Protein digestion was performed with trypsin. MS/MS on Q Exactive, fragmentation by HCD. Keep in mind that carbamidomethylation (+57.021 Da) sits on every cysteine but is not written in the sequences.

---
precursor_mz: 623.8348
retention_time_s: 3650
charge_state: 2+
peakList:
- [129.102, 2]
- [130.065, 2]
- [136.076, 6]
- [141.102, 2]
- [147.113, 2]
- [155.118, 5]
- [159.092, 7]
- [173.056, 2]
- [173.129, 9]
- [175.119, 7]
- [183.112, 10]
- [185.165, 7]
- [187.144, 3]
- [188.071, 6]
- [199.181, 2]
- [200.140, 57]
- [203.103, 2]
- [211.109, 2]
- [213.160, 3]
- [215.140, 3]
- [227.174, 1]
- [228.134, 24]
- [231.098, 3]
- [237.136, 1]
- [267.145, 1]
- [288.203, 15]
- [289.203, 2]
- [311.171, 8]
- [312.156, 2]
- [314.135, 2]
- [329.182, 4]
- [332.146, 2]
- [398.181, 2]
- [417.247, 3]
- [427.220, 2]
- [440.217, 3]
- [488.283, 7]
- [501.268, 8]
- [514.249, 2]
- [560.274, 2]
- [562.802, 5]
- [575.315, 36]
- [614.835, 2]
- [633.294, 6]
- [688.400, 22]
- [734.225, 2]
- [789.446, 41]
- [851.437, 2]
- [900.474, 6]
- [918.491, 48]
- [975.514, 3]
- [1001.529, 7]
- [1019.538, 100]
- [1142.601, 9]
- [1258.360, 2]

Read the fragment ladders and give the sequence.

For precursor m/z 623.8348 and charge 2+: neutral mass 1245.655 Da.

Take water plus a proton (19.018) as the start and read the y series from the C-terminus:
y1 175.119: +156.101 = R
y2 288.203: +113.084 = L/I
y3 417.247: +129.044 = E
y4 488.283: +71.036 = A
y5 575.315: +87.032 = S
y6 688.400: +113.085 = L/I
y7 789.446: +101.046 = T
y8 918.491: +129.045 = E
y9 1019.538: +101.047 = T
Step from the final y ion to the whole peptide (MH+): 227.12 = a gap that may be A + R, or L/I + N, or Q + V (this step gives no order)

b ladder as read from the N-terminus, with a proton (1.007) as the base:
b2 228.134: +227.127 = a gap that may be A + R, or L/I + N, or Q + V (this step gives no order)
b3 329.182: +101.048 = T

Result: [227.127]TETLSAELR, incomplete where a mass is shown. L = Leu or Ile.

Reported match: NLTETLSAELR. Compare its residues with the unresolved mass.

The gap of 227.127 is NL, calculated 227.127.
The whole peptide comes to 1245.656 Da, against 1245.655 measured.

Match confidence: firm, 99%
Annotated peaks:
175.119	y1
187.144	internal LT-CO
200.140	a2
203.103	internal TE-CO
211.109	b2-NH3
215.140	internal LT
228.134	b2
231.098	internal TE
288.203	y2
311.171	b3-H2O
312.156	b3-NH3
314.135	internal TET-H2O
329.182	b3
332.146	internal TET
417.247	y3
440.217	b4-H2O
488.283	y4
501.268	y9-H2O++
575.315	y5
614.835	p-H2O++
688.400	y6
789.446	y7
900.474	y8-H2O
918.491	y8
1001.529	y9-H2O
1019.538	y9